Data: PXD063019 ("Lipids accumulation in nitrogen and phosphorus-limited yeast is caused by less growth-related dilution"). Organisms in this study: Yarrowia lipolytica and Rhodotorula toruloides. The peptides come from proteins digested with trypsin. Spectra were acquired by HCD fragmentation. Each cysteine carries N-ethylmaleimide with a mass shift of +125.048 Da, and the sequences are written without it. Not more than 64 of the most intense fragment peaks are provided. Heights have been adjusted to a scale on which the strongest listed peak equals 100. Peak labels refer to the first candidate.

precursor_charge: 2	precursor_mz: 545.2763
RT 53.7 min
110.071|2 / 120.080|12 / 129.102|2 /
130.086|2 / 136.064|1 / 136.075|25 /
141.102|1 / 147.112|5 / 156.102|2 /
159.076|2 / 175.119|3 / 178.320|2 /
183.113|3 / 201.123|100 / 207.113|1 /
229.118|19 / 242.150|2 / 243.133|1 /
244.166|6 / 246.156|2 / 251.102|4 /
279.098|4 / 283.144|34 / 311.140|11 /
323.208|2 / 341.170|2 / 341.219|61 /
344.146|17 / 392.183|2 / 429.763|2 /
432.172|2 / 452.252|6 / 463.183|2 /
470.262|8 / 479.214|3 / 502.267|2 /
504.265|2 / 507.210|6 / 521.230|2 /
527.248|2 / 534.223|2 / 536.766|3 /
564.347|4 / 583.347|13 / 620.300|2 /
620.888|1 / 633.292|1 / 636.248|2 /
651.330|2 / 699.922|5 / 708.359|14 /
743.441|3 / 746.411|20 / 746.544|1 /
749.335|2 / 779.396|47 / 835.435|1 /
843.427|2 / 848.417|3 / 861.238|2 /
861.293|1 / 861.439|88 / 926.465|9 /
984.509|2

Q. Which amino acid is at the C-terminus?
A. Lysine, written K.

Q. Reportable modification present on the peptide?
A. No, there is none to report.

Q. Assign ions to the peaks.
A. [(147.112, "y1"), (244.166, "y2"), (341.219, "y3"), (470.262, "y4"), (583.347, "y5"), (746.411, "y6"), (861.439, "y7"), (229.118, "b2"), (344.146, "b3"), (507.210, "b4"), (620.300, "b5"), (749.335, "b6"), (129.102, "y1-H2O"), (130.086, "y1-NH3"), (323.208, "y3-H2O"), (452.252, "y4-H2O"), (843.427, "y7-H2O"), (201.123, "a2"), (479.214, "a4"), (536.766, "prec-NH3^2"), (243.133, "internal-LE"), (251.102, "internal-DY-CO"), (279.098, "internal-DY"), (392.183, "internal-IDY"), (136.075, "imm. Y")]

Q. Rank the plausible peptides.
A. DIDYLEPPK, 99%
Probable co-eluting peptide: YFAGFEEVK [z=2] - b2 311.140, y4 504.265, y6 708.359, y7 779.396, y8 926.465